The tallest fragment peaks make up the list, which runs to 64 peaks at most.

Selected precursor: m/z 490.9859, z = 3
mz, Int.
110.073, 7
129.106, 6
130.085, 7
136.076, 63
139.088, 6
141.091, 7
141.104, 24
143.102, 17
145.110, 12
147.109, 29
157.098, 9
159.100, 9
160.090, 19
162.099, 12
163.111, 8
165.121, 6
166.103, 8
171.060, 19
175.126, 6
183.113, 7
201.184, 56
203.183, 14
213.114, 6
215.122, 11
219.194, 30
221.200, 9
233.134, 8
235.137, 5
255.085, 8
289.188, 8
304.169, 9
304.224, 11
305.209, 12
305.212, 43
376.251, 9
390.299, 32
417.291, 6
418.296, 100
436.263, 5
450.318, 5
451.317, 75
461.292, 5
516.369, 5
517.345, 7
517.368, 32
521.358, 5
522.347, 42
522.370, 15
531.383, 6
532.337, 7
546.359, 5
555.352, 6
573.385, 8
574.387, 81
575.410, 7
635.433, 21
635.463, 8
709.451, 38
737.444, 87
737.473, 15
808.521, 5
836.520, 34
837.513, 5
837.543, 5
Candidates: {"[+304.2054]-IVGYVLAK[+304.2054]": 0.99}
Molecular formula: C56[13C]14H119N15[15N]2O16
Precursor mass error: -4.9 ppm
Share of listed intensity explained: 56%
Precursor neutral mass: 1469.936 Da
Order not shown by the fragments: none
Fragment matches:
| m/z | ion |
|---|---|
| 451.317 | y1 |
| 522.347 | y2 |
| 635.433 | y3 |
| 418.296 | b1 |
| 517.368 | b2 |
| 574.387 | b3 |
| 737.444 | b4 |
| 836.520 | b5 |
| 390.299 | a1 |
| 709.451 | a4 |
| 808.521 | a5 |
| 157.098 | int. VG |
| 136.076 | imm Y |
| 305.212 | cleaved tag |

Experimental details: The sample comes from Mus musculus. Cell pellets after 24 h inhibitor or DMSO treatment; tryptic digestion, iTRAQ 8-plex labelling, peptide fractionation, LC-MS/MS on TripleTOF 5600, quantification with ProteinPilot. Cleaved with trypsin. Run on TripleTOF 5600.